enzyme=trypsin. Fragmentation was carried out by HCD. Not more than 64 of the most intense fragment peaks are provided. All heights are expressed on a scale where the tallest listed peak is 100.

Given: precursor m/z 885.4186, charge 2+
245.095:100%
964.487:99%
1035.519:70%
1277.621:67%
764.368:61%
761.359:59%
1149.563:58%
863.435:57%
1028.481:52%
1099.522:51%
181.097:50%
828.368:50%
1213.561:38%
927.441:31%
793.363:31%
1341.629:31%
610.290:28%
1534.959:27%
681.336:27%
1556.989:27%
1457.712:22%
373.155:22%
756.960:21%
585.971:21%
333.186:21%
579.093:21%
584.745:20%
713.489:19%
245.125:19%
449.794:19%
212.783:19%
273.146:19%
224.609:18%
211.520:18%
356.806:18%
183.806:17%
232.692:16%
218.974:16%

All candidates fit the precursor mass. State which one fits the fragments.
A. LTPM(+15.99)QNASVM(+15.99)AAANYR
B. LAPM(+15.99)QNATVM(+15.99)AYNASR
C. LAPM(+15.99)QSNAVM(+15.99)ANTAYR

LAPM(+15.99)QNATVM(+15.99)AYNASR, option B. In terms of matched b and y ions, the counts are 0 for A, 10 for B and 3 for C.

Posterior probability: 99%
Peak labels: 245.125 y2-NH3 | 333.186 y3 | 373.155 internal PM(+15.99)Q | 610.290 y5 | 681.336 y6 | 761.359 y14-CH4SO(2+) | 764.368 y7-CH4SO | 793.363 y14(2+) | 828.368 y7 | 863.435 y8-CH4SO | 927.441 y8 | 964.487 y9-CH4SO | 1028.481 y9 | 1035.519 y10-CH4SO | 1099.522 y10 | 1149.563 y11-CH4SO | 1213.561 y11 | 1277.621 y12-CH4SO | 1341.629 y12